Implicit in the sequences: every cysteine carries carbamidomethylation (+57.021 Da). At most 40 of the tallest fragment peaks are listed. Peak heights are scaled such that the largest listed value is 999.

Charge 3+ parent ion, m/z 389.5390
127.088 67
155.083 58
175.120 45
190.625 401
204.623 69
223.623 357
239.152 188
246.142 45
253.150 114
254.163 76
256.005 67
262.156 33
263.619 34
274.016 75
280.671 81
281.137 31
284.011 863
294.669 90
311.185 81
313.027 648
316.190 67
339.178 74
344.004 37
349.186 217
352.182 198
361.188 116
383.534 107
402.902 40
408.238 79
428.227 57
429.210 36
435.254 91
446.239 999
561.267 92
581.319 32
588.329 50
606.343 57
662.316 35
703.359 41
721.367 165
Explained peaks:
127.088 → int GP-CO
155.083 → int GP
175.120 → y1
204.623 → b4^2
223.623 → y4^2
253.150 → b5^2
254.163 → b2
262.156 → y2
281.137 → y5^2
294.669 → b6-H2O^2
311.185 → b3
349.186 → y3
352.182 → b7-H2O^2
361.188 → b7^2
383.534 → precursor-H2O^3
408.238 → b4
428.227 → y4-H2O
429.210 → y4-NH3
446.239 → y4
561.267 → y5
588.329 → b6-H2O
606.343 → b6
662.316 → y6
703.359 → b7-H2O
721.367 → b7
Sequence: PRGPPTDPSSR
ID confidence: 99%
Elemental formula: C48H79N17O17
Calculated monoisotopic mass: 1165.5840 Da
Explained intensity: 54%
Backbone bonds with an ion: 9 of 10
Taxon: Homo sapiens
Observed mass: 1165.595 Da
Residues whose order the peaks leave open: P1-R2

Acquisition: The sample was sourced from Homo sapiens. The protease here was trypsin. Fragmentation | HCD.